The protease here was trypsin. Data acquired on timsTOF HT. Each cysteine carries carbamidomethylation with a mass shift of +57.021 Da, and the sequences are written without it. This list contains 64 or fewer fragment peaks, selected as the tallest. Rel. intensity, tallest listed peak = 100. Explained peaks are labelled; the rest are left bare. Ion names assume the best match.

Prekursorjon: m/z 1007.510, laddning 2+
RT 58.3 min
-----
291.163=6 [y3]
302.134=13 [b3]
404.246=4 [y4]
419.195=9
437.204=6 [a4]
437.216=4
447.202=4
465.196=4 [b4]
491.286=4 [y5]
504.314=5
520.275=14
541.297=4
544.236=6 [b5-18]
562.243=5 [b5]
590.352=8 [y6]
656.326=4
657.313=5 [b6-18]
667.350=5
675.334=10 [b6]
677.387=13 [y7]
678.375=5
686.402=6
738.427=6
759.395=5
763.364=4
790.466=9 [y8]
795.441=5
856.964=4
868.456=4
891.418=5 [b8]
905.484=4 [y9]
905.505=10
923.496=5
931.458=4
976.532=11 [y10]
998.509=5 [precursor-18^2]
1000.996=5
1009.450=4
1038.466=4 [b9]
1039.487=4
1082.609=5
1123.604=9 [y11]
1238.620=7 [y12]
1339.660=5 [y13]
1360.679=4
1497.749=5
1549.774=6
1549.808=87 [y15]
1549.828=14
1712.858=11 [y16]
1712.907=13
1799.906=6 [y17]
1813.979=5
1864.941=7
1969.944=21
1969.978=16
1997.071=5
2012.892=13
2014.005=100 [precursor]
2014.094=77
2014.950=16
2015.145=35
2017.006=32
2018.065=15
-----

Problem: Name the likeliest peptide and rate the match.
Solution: VDSYPITDFADLSVSIGSK
Estimated confidence: 0.99

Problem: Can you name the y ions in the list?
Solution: y3, y4, y5, y6, y7, y8, y9, y10, y11, y12, y13, y15, y16 and y17.

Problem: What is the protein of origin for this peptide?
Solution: PDZ domain-containing protein (D1632_03765, A0A3M7LEG4), residues 360 to 378.